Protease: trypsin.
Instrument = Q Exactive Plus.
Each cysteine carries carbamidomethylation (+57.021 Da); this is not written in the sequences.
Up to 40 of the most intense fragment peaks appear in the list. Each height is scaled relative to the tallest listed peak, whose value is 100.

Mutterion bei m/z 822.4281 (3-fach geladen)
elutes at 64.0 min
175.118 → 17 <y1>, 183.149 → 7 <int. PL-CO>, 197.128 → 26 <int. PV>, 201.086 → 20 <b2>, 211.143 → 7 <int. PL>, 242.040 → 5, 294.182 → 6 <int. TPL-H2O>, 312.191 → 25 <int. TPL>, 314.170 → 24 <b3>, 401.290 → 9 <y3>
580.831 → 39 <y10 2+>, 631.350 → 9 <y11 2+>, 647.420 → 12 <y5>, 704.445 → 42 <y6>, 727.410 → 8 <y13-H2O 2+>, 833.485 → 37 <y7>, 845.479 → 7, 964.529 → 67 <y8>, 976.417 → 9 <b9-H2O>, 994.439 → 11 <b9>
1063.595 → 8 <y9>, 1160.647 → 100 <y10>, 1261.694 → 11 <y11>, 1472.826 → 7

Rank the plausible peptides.
AELATEDYTPLTPVMEGFVILR
Estimated probability: 99%

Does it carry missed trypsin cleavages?
None were missed.

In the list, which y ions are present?
y1, y3, y5, y6, y7, y8, y9, y10 and y11.

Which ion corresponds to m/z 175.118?
Ion y1 is the peak at m/z 175.118: the last residue (R), charge 1+.